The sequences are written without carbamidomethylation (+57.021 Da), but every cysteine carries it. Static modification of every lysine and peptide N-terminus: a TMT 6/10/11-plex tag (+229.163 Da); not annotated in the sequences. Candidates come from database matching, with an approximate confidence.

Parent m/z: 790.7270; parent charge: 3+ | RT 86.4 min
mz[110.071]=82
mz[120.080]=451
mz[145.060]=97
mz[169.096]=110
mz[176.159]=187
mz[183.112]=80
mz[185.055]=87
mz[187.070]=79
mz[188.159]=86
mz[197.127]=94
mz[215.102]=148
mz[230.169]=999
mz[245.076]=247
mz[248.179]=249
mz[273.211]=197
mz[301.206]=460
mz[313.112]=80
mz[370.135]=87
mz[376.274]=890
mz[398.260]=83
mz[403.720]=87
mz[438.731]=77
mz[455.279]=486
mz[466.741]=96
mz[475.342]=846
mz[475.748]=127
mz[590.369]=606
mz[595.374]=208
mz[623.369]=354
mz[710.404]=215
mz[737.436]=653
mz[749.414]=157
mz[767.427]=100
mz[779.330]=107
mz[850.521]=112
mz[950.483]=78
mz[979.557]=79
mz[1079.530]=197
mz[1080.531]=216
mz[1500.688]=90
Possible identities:
- APGPASGGS[Phospho]GEVDELFDVK (fairly confident)
PTMs: phosphorylation on S9; Monoisotopic mass: 2369.1558 Da; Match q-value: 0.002; Protein's organism: Homo sapiens; Measured neutral mass: 2369.159 Da; Peptide ends: one end was not made by the enzyme; Residues the ladder does not order: P4-A5, G8-D13
Labelled peaks: 376.27 y1, 475.34 y2, 590.37 y3, 737.44 y4, 850.52 y5, 979.56 y6, 301.21 b1, 398.26 b2, 455.28 b3, 623.37 b5, 710.40 b6, 767.43 b7, 749.41 b7-H2O, 950.48 b10-H3PO4, 1079.53 b11-H3PO4, 273.21 a1, 595.37 a5, 145.06 int SG, 169.10 int PA, 187.07 int GE, 215.10 int VD, 245.08 int DE, 120.08 imm F, 230.17 intact tag, 1080.53 b11-H3PO4 M+1

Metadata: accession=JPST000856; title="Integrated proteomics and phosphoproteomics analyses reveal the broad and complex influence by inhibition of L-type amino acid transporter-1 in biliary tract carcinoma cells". The sample originates from Homo sapiens. Sample conditions: strain: KKU-100; material: biliary tract cancer cells; extract: IMAC phosphopeptide enrichment. Enzyme: trypsin. The instrument was Q Exactive.